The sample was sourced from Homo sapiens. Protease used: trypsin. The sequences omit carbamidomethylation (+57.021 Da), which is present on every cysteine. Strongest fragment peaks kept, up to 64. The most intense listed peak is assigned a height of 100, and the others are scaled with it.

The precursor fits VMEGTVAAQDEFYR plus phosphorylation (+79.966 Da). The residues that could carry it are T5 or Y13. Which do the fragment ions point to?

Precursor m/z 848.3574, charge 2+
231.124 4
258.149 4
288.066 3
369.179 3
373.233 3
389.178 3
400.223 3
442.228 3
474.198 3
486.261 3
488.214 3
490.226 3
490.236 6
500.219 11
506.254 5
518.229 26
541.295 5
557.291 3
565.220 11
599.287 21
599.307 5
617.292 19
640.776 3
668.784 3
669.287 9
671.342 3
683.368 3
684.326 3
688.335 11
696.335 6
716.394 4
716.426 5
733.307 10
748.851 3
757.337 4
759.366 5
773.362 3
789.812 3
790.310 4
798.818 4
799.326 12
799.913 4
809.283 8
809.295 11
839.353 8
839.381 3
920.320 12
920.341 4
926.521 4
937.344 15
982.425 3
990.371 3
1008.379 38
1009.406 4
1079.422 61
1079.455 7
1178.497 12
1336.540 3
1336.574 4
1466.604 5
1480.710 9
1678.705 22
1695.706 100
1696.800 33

Y13 bears the modification, and the peptide is VMEGTVAAQDEFY(ph)R. Placement on Y13 fits b5 at 518.229, y7 at 1008.379 and y8 at 1079.422; placement on T5 does not.

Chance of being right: 99%
Interpreted peaks: 565.220 is y3 | 809.283 is y5 | 937.344 is y6 | 1008.379 is y7 | 1079.422 is y8 | 1178.497 is y9 | 1336.540 is y11 | 668.784 is y11 2+ | 733.307 is y12 2+ | 798.818 is y13 2+ | 518.229 is b5 | 617.292 is b6 | 688.335 is b7 | 759.366 is b8 | 920.320 is y6-NH3 | 990.371 is y7-H2O | 789.812 is y13-H2O 2+ | 790.310 is y13-NH3 2+ | 500.219 is b5-H2O | 599.287 is b6-H2O | 490.236 is a5 | 839.353 is precursor-H2O 2+ | 1695.706 is precursor